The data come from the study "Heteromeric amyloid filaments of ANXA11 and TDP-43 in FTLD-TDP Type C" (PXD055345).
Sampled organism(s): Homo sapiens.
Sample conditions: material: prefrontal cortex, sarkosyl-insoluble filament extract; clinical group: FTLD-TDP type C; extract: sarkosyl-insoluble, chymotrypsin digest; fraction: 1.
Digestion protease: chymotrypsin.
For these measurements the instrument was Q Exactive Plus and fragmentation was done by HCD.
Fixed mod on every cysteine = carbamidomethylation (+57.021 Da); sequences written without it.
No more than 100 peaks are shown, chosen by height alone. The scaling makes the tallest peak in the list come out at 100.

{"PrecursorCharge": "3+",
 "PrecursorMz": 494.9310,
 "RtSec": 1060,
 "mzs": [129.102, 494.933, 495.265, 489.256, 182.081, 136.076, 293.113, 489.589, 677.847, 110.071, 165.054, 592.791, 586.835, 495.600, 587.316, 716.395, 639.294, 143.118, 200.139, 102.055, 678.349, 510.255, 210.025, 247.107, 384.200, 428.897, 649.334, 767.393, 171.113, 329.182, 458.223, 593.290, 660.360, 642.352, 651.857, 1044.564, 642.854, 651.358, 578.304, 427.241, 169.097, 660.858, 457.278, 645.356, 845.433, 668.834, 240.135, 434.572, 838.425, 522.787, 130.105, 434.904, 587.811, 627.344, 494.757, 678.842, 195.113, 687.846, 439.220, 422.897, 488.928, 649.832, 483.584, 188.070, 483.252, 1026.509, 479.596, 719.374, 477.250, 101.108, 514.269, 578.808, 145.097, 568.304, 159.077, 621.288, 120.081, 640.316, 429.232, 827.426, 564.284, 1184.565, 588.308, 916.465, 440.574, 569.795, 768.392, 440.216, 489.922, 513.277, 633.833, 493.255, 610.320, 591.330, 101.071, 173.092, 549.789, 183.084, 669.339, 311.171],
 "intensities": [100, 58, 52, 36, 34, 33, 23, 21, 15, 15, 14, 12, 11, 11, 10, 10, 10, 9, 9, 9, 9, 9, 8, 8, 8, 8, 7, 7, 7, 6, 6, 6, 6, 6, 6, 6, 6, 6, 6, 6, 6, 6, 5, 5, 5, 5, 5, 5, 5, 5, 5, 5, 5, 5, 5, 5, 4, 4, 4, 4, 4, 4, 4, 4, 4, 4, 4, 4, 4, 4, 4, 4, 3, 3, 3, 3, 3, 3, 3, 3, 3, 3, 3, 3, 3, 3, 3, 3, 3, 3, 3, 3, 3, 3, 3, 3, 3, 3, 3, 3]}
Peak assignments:
182.081,y1 +Y
439.220,y3 +KE
510.255,y4 +A
639.294,y5 +E
767.393,y6 +K
384.200,y6^2
838.425,y7 +A
1026.509,y9 +ST
564.284,y10^2 +T
1184.565,y11 +G
592.791,y11^2
649.334,y12^2 +L
677.847,y13^2 +G
457.278,b5
645.356,b7 +ST
716.395,b8 +A
1044.564,b11 +KEA
522.787,b11^2
586.835,b12^2 +K
651.358,b13^2 +E
293.113,y2-H2O
621.288,y5-H2O
668.834,y13-H2O^2
169.097,b2-NH3
627.344,b7-H2O
514.269,b11-NH3^2
642.352,b13-H2O^2
101.108,a1
488.928,parent-H2O^3
489.256,parent-NH3^3
494.933,parent^3
143.118,int. GL-CO
145.097,int. TA-CO
159.077,int. GT
171.113,int. GL
173.092,int. TA
200.139,int. AK
311.171,int. AKE-H2O
329.182,int. AKE
458.223,int. EAKE
102.055,immonium E
136.076,immonium Y
183.084,y1 13C
489.589,parent-NH3^3 13C
489.922,parent-NH3^3 13C2
495.265,parent^3 13C
495.600,parent^3 13C2
593.290,y11^2 13C
642.854,b13-H2O^2 13C
649.832,y12^2 13C
651.857,b13^2 13C
669.339,y13-H2O^2 13C
678.349,y13^2 13C
768.392,y6 13C
Plausible peptides:
1. KGLGTSTAKEAKEY (99%)
Mass error: -0.9 ppm
Bonds covered: 12 of 13
Species: Homo sapiens
Residues whose order the peaks leave open: S6-T7